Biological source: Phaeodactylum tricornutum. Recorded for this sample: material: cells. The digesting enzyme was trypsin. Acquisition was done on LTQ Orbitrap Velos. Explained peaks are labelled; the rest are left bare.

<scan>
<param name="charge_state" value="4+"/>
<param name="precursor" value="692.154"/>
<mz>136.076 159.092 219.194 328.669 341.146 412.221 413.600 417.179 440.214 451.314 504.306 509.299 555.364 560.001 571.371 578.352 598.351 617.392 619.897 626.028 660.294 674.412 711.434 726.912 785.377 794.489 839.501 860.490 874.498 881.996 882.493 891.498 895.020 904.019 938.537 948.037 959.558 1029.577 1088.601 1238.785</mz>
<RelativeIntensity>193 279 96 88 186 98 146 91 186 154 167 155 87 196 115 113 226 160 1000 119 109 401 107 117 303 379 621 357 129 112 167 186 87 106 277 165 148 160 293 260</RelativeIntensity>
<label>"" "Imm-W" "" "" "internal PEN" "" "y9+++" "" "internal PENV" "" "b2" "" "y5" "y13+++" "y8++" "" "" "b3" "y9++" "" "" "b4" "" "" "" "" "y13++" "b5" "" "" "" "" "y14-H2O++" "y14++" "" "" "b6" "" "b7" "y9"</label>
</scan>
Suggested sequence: (itraq8)-AQIGWVEPENVPPGK(itraq8)PGLLR 0.90
Modified residues: an iTRAQ 8-plex tag on the N-terminus and an iTRAQ 8-plex tag on K15 | Theoretical neutral mass: 2764.5849 Da | Matched intensity: 58% | Protein: Protein fucoxanthin chlorophyll a/c protein (Lhcx2, B7FR60) | Protein positions: 123-142 | Organism: Phaeodactylum tricornutum